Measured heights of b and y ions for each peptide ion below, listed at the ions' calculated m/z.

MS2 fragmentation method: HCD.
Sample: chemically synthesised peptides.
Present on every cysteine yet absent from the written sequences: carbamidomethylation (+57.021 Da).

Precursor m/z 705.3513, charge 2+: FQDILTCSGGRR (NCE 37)
ion at 175.119, 602 (y1+)
ion at 276.134, 499 (b2+)
ion at 391.161, 1000 (b3+)
ion at 397.190, 119 (y7++)
ion at 453.732, 144 (y8++)
ion at 504.245, 77 (b4+)
ion at 510.274, 830 (y9++)
ion at 532.295, 67 (y5+)
ion at 567.788, 103 (y10++)
ion at 617.329, 42 (b5+)
ion at 631.817, 120 (y11++)
ion at 692.326, 109 (y6+)
ion at 793.373, 203 (y7+)
ion at 906.457, 132 (y8+)
ion at 1134.568, 86 (y10+)
ion at 1235.584, 42 (b11+)

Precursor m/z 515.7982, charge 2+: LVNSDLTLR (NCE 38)
ion at 175.119, 169 (y1+)
ion at 213.160, 148 (b2+)
ion at 288.203, 43 (y2+)
ion at 327.203, 17 (b3+)
ion at 389.251, 88 (y3+)
ion at 502.335, 362 (y4+)
ion at 529.262, 4 (b5+)
ion at 617.362, 115 (y5+)
ion at 704.394, 246 (y6+)
ion at 818.437, 1000 (y7+)
ion at 917.505, 145 (y8+)

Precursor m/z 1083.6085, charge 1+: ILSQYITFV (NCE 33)
ion at 227.175, 1000 (b2+)
ion at 265.155, 161 (y2+)
ion at 314.207, 253 (b3+)
ion at 442.266, 335 (b4+)
ion at 605.329, 958 (b5+)
ion at 718.413, 83 (b6+)

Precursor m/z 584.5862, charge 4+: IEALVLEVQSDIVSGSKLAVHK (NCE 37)
ion at 147.113, 504 (y1+)
ion at 243.134, 610 (b2+)
ion at 284.172, 398 (y2+)
ion at 314.171, 1000 (b3+)
ion at 427.255, 281 (b4+)
ion at 463.775, 249 (y9++)
ion at 513.309, 206 (y10++)
ion at 526.324, 632 (b5+)
ion at 670.880, 593 (y13++)
ion at 734.910, 324 (y14++)
ion at 768.450, 230 (b7+)
ion at 839.510, 288 (y8+)
ion at 926.542, 921 (y9+)
ion at 1025.610, 513 (y10+)